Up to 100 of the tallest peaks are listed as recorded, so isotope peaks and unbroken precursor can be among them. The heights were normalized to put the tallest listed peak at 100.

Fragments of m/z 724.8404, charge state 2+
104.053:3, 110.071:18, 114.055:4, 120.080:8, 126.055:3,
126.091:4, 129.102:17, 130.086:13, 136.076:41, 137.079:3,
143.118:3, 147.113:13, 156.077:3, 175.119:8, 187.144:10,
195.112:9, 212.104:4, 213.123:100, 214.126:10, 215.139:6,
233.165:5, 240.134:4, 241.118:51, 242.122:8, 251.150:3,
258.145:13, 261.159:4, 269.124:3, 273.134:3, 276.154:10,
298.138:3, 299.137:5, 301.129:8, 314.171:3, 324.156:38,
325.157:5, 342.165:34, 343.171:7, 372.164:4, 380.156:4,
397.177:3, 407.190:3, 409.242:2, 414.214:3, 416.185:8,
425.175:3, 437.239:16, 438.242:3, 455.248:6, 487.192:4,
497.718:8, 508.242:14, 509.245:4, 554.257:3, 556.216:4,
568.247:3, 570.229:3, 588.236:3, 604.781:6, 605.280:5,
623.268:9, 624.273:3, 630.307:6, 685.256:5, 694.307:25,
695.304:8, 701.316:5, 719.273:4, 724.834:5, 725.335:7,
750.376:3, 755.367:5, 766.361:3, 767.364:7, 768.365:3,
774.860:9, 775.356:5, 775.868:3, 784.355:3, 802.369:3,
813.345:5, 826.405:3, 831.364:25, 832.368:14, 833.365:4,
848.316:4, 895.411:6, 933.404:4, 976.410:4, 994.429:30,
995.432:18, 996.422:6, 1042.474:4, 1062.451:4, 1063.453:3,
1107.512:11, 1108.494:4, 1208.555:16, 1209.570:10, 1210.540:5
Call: (+26)-DVTIYHADTMEK
Probability correct: 85%
Cleavages seen: 10 of 11
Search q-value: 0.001
From protein: Larval serum protein 1 alpha chain (Lsp1alpha, P11995)
Precursor neutral mass: 1447.666 Da
Fragment ions: 147.11 y1 +K, 276.15 y2 +E, 407.19 y3 +M, 508.24 y4 +T, 623.27 y5 +D, 694.31 y6 +A, 831.36 y7 +H, 416.19 y7++, 994.43 y8 +Y, 497.72 y8++, 1107.51 y9 +I, 554.26 y9++, 1208.56 y10 +T, 604.78 y10++, 241.12 b2 +(+26)-DV, 342.17 b3 +T, 455.25 b4 +I, 755.37 b6 +YH, 826.41 b7 +A, 1042.47 b9 +DT, 129.10 y1-H2O, 130.09 y1-NH3, 258.15 y2-H2O, 813.35 y7-H2O, 976.41 y8-H2O, 324.16 b3-H2O, 437.24 b4-H2O, 114.06 a1, 213.12 a2, 314.17 a3, 724.83 parent++, 187.14 internal TI-CO, 215.14 internal TI, 273.13 internal YH-CO, 301.13 internal YH, 372.16 internal YHA, 414.21 internal IYH, 425.18 internal HADT, 487.19 internal YHAD, 104.05 imm(M), 110.07 imm(H), 136.08 imm(Y), 137.08 imm(Y) isotope, 214.13 a2 isotope, 242.12 b2 isotope, 325.16 b3-H2O isotope, 343.17 b3 isotope, 438.24 b4-H2O isotope, 509.25 y4 isotope, 605.28 y10++ isotope, 624.27 y5 isotope, 725.34 parent++ isotope, 832.37 y7 isotope, 833.37 y7 2nd isotope, 995.43 y8 isotope

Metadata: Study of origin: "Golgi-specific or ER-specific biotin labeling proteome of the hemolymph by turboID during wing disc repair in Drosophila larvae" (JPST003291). Organism: Drosophila melanogaster. Protease: trypsin. The spectra come from Q Exactive, and fragmentation was by HCD.